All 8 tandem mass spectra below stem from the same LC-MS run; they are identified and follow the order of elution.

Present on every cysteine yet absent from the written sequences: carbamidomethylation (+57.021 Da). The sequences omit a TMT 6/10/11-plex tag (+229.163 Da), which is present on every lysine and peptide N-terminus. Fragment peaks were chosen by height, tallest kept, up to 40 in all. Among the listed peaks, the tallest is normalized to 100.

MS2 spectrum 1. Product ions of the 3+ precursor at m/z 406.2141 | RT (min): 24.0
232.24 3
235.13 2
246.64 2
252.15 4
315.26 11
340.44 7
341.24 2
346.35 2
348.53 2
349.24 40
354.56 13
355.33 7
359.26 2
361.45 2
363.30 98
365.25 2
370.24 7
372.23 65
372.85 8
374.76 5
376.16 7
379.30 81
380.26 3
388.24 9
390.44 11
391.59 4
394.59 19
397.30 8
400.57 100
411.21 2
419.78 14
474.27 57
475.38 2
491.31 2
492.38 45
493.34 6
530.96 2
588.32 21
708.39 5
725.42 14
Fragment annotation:
y2	232.24
y3	379.30
y4	492.38
y5++	315.26
y6++	372.23
b1	359.26
b2	474.27
b3	588.32
b4	725.42
b4++	363.30
b5++	419.78
b4-NH3	708.39
b4-H2O++ or b4-NH3++	354.56
p-H2O+++	400.57
y3 iso1	380.26
b2 iso1	475.38
Proposed sequence: EDNHIFGR (99%)

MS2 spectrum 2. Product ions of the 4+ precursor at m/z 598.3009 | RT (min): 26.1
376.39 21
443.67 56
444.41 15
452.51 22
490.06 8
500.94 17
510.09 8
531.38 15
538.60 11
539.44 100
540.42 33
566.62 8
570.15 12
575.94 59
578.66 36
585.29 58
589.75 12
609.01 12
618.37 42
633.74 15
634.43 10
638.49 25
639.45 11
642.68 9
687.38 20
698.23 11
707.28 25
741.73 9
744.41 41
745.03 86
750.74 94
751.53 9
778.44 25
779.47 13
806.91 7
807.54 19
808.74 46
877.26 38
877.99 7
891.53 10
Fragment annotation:
y1	376.39
y2	539.44
y3	638.49
y5++	452.51
y6++	510.09
y8++	642.68
y10++	750.74
y11++	806.91
y11+++	538.60
b3	531.38
b5	778.44
b6	891.53
b7++	490.06
b11++	744.41
b12++	808.74
b13++	877.26
b13+++	585.29
y12-H2O++	877.99
b4 or b9++	618.37
y2 iso1	540.42
y3 iso1	639.45
b5 iso1	779.47
Proposed sequence: ATESCLSEQHDQHVYK (99%)

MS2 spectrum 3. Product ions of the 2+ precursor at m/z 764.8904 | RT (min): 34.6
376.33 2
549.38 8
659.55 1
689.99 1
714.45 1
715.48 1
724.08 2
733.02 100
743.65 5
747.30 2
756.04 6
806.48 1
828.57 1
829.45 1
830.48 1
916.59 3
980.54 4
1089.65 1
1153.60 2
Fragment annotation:
y1	376.33
y6	980.54
b3	549.38
b5	806.48
b8	1153.60
p-H2O++	756.04
Proposed sequence: GFDQEM[Oxidation]AEK (90%)

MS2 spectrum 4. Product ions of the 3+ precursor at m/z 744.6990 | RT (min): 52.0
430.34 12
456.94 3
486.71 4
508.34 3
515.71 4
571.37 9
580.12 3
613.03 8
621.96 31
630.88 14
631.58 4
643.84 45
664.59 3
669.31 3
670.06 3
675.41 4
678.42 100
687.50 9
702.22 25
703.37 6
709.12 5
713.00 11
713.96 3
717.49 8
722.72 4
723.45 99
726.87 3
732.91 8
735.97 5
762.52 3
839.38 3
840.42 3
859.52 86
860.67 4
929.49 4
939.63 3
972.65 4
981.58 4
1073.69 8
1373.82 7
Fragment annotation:
y5	675.41
y6	762.52
y7	859.52
y7++	430.34
y8	972.65
y9	1073.69
b10++	630.88
b11	1373.82
b11++	687.50
b9-H2O++	571.37
b10-H2O++	621.96
b11-H2O++	678.42
y7 iso1	860.67
Proposed sequence: QQSGNANTETLPSGWEQR (90%)

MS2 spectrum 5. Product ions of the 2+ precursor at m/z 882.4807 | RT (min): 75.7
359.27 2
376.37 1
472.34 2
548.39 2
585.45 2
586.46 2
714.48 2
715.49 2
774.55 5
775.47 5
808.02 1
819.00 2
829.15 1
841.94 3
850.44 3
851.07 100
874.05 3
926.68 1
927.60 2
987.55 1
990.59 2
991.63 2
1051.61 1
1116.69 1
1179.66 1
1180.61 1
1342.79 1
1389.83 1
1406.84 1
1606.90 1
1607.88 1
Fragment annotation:
y1	376.37
y3	548.39
y5	774.55
b2	472.34
b3	585.45
b4	714.48
b6	990.59
Proposed sequence: ELLEM[Oxidation]EPETAK (90%)

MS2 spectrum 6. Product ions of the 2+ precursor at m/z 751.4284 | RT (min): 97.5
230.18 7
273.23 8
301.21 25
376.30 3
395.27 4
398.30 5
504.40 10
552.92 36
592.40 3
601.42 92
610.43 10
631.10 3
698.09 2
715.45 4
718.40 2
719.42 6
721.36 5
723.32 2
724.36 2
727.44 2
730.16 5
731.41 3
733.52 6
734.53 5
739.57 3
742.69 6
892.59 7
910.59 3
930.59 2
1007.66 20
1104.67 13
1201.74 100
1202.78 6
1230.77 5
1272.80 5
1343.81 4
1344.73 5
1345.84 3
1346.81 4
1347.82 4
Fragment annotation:
y5	610.43
y8	910.59
y9	1007.66
y9++	504.40
y10	1104.67
y10++	552.92
y11	1201.74
y11++	601.42
b1	301.21
b2	398.30
b7	892.59
b10	1230.77
a1	273.23
p-H2O++	742.69
Proposed sequence: APPPGGWPLQPR (99%)

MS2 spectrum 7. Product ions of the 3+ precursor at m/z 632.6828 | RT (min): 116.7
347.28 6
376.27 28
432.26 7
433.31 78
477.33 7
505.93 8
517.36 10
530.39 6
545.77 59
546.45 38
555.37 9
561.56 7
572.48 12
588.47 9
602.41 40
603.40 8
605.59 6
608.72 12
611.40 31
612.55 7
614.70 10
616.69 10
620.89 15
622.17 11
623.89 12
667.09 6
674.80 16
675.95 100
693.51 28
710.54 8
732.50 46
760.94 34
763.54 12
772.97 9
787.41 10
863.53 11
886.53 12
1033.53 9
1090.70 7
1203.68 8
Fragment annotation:
y1	376.27
y2	433.31
y3	546.45
y4	693.51
y4++	347.28
y6	863.53
y6++	432.26
y7++	505.93
y8++	555.37
b6	787.41
b7	886.53
b8	1033.53
b9	1090.70
b9++	545.77
b10	1203.68
b10++	602.41
b11++	675.95
b12++	732.50
b13++	760.94
b11-H2O++	667.09
b8++ or a4	517.36
Proposed sequence: SGGNLEVM[Oxidation]GLM[Oxidation]LGK (99%)

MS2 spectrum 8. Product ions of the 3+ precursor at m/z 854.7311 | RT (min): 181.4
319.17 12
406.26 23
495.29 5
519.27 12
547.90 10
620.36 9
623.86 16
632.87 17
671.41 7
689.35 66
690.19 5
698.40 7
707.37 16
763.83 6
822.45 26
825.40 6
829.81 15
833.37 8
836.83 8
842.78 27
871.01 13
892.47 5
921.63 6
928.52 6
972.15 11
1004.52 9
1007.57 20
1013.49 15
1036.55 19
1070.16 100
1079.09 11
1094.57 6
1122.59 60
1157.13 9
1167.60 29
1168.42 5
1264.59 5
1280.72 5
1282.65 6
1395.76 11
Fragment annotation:
y3	319.17
y4	406.26
y5	519.27
y6	620.36
y7	707.37
y8	822.45
y9	921.63
y10	1036.55
y11	1167.60
y12	1280.72
b7	1007.57
b8	1094.57
b8++	547.90
b10	1282.65
b11	1395.76
b11++	698.40
b12++	763.83
b14++	871.01
b15++	928.52
b16++	972.15
b18++	1079.09
b19++	1122.59
b10-H2O	1264.59
b11-H2O++	689.35
b17-H2O++	1013.49
b18-H2O++	1070.16
b20-H2O++	1157.13
y11 iso1	1168.42
Proposed sequence: MDSEDSISSTIMDVDSTISSGR (99%)

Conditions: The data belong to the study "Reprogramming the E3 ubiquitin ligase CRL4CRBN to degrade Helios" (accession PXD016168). Source organism: Homo sapiens. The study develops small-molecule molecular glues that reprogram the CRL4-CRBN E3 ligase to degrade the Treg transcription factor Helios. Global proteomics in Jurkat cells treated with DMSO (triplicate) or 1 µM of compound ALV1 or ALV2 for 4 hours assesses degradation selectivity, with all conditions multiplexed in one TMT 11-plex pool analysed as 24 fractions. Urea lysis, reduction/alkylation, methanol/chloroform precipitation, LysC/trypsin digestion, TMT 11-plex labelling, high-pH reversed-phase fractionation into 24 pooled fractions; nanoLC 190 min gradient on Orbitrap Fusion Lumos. Conditions of this sample: run type: fraction series; strain: Jurkat; material: cells; health: T-cell acute lymphoblastic leukemia cell line; time: 4 hours; tmt channels: vehicle (DMSO) x3, ALV1 1 µM, ALV2 1 µM; fraction: 12. Proteolytic enzyme: trypsin. Instrument = Orbitrap Fusion Lumos; fragmentation = CID. Low-resolution MS/MS; allow 0.5 m/z on fragment masses.